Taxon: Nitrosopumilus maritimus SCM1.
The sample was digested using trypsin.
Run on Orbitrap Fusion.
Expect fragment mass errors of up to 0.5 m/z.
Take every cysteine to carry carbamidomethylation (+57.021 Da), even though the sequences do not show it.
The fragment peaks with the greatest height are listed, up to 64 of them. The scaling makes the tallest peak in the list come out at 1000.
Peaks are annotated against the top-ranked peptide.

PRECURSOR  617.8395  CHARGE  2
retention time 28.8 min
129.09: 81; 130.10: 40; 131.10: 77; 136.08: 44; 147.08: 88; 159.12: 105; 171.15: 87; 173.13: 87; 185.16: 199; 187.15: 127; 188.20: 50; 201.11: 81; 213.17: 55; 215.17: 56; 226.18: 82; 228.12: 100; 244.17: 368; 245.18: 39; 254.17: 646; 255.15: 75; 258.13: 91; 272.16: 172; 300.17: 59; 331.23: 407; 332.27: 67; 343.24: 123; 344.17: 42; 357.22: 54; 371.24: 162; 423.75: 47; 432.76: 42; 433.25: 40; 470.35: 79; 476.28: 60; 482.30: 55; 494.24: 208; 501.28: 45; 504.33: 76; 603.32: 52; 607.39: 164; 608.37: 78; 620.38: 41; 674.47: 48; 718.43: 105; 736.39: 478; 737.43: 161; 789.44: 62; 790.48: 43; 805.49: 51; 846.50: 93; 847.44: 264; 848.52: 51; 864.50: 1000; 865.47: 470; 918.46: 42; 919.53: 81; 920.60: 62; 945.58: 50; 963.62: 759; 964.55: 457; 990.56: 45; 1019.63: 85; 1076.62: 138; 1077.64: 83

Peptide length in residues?
A total of 11 residues.

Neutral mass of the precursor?
Applying (m/z − 1.00728) × 2 yields 1233.664 Da.

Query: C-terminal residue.
The residue is lysine (K).

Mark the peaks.
m/z 129.09: y(1)-H2O
m/z 131.10: a(2)
m/z 136.08: immonium Y
m/z 147.08: y(1)
m/z 159.12: b(2)
m/z 226.18: y(2)-H2O
m/z 244.17: y(2) or a(3)
m/z 254.17: b(3)-H2O
m/z 272.16: b(3)
m/z 331.23: y(3)
m/z 343.24: a(4)
m/z 371.24: b(4)
m/z 432.76: y(7)++
m/z 476.28: y(4)-H2O
m/z 494.24: y(4)
m/z 607.39: y(5)
m/z 608.37: y(5) isotope
m/z 718.43: y(6)-H2O
m/z 736.39: y(6)
m/z 737.43: y(6) isotope
m/z 846.50: y(7)-H2O
m/z 847.44: y(7)-NH3
m/z 848.52: y(7)-NH3 isotope
m/z 864.50: y(7)
m/z 865.47: y(7) isotope
m/z 945.58: y(8)-H2O
m/z 963.62: y(8)
m/z 964.55: y(8) isotope
m/z 1076.62: y(9)
m/z 1077.64: y(9) isotope

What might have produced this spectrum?
#1 ASIVQELYSPK (confidence 99%)